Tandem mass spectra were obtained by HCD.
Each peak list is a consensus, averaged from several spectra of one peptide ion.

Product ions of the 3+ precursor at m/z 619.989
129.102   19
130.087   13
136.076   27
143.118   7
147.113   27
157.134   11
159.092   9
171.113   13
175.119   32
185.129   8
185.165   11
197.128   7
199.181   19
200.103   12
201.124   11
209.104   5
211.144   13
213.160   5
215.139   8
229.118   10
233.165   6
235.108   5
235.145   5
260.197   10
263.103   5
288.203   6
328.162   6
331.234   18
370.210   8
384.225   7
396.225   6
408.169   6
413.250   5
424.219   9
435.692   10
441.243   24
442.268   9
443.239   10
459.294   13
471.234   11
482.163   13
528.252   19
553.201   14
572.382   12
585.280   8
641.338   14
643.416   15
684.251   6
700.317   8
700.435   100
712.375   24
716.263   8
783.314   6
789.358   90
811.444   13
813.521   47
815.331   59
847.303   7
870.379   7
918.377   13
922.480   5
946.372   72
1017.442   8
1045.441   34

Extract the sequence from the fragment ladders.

The neutral mass is 1856.945 Da for the 3+ precursor at m/z 619.989.

Starting from water plus a proton (19.018), the y series reads from the C-terminus:
y1 147.113: +128.095 = K
y2 260.197: +113.084 = L/I
y3 331.234: +71.037 = A
y4 459.294: +128.060 = Q
y5 572.382: +113.088 = L/I
y6 643.416: +71.034 = A
y7 700.435: +57.019 = G
y8 813.521: +113.086 = L/I
What remains between the final y ion and the whole peptide (MH+)? 1044.43 = residues left unassigned

Stepping through the b ions from the N-terminus, beginning from a proton (1.007):
b? 471.234: +470.227 = residues left unassigned
b? 585.280: +114.046 = N
b? 815.331: +230.051 = perhaps D + D
b? 946.372: +131.041 = M
b? 1045.441: +99.069 = V

Together the steps give {470.227}N{230.051}MVLGALQALK, with each open stretch written as its mass. Mass does not tell L from I, so L stands for either.

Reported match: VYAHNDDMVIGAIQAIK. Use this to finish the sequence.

470.227 Da is VYAH, whose residues add up to 470.228.
230.051 Da is DD, whose residues add up to 230.054.
Its calculated mass is 1856.945 Da, and the precursor gives 1856.945.

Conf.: high
Fragment annotation: 129.102 = y1-H2O+; 130.087 = y1-NH3+; 136.076 = immonium Y; 143.118 = int. IG-CO; 147.113 = y1+; 157.134 = int. AI-CO; 171.113 = int. IG; 185.129 = int. AI; 185.165 = int. VI-CO; 200.103 = int. QA; 209.104 = int. AH; 213.160 = int. VI; 235.108 = int. YA; 235.145 = a2+; 260.197 = y2+; 331.234 = y3+; 370.210 = int. GAIQ; 384.225 = int. AIQA; 408.169 = b7++; 442.268 = y4-NH3+; 443.239 = a4+; 459.294 = y4+; 471.234 = b4+; 482.163 = int. HNDD; 572.382 = y5+; 585.280 = b5+; 643.416 = y6+; 700.435 = y7+; 813.521 = y8+; 815.331 = b7+; 918.377 = a8+; 946.372 = b8+; 1017.442 = a9+; 1045.441 = b9+